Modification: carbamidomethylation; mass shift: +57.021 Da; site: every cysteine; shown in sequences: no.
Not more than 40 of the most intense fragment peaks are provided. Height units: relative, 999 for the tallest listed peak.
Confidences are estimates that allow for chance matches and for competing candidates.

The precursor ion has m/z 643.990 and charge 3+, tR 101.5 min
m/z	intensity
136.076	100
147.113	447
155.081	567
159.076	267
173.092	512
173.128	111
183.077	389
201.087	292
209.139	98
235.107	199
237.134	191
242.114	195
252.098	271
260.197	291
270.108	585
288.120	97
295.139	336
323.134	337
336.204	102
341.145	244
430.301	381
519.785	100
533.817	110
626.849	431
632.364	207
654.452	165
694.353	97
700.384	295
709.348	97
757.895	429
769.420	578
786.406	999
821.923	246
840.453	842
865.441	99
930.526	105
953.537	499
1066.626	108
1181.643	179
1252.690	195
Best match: EASAGN[Deamidated]FADLLAHSDGLIK
Conf.: near certain, 99%
Elemental formula: C84H132N22O30
Monoisotopic mass: 1928.9480 Da
Cleavages seen: 15 of 18
Protein match: Glutaredoxin 2 (grxB, P0AC61)
Species: Escherichia coli
Observed mass: 1928.948 Da
Order not shown by the fragments: E1-A2, S14-D15, G16-L17
Fragment ions: 147.113 y(1) | 260.197 y(2) | 430.301 y(4) | 632.364 y(6) | 769.420 y(7) | 840.453 y(8) | 953.537 y(9) | 1066.626 y(10) | 533.817 y(10) 2+ | 1181.643 y(11) | 1252.690 y(12) | 626.849 y(12) 2+ | 700.384 y(13) 2+ | 757.895 y(14) 2+ | 786.406 y(15) 2+ | 821.923 y(16) 2+ | 865.441 y(17) 2+ | 201.087 b(2) | 288.120 b(3) | 183.077 b(2)-H2O | 270.108 b(3)-H2O | 341.145 b(4)-H2O | 173.092 a(2) | 159.076 internal AS

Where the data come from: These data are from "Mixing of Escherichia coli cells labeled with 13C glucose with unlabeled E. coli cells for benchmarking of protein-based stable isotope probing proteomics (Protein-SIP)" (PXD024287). The sample derives from Escherichia coli. Sample conditions: strain: K-12; material: cell pellet; medium: M9 minimal medium with glucose. Protease: trypsin. Fragment spectra were generated by HCD and measured on Q Exactive Plus.